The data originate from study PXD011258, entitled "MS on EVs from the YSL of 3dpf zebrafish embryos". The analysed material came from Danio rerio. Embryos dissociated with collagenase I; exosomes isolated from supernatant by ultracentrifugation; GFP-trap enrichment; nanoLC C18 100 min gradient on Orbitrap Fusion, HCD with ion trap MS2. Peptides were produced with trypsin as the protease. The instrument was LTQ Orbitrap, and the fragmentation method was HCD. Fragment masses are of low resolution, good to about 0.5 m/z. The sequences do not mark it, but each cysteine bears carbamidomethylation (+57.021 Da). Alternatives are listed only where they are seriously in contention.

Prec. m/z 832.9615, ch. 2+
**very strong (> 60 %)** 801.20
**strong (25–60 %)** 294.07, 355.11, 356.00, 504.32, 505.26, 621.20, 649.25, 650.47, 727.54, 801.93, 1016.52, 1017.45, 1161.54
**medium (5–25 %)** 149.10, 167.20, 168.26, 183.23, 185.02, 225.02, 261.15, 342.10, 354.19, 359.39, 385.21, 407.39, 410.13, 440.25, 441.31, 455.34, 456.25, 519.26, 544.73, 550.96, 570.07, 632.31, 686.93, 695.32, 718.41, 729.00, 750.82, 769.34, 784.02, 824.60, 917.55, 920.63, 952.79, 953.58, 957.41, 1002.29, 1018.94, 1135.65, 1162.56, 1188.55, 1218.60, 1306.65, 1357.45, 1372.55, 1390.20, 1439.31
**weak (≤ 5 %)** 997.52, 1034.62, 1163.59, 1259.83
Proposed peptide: VLGNAGHPSSLKPIM[+15.9949]K
Estimated confidence: fairly confident, 90%
Mass error: +0.3 ppm
Species: Danio rerio
Observed mass: 1663.908 Da
Residues the ladder does not order: V1-A5, G6-H7, P8-L11, P13-I14, M15-K16
Ions assigned: 185.02 = a2; 294.07 = y2; 455.34 = b5; 504.32 = y4; 632.31 = y5; 649.25 = b7; 1016.52 = y9; 1017.45 = y9 isotope; 1135.65 = y10-H2O; 1161.54 = b12; 1162.56 = b12 isotope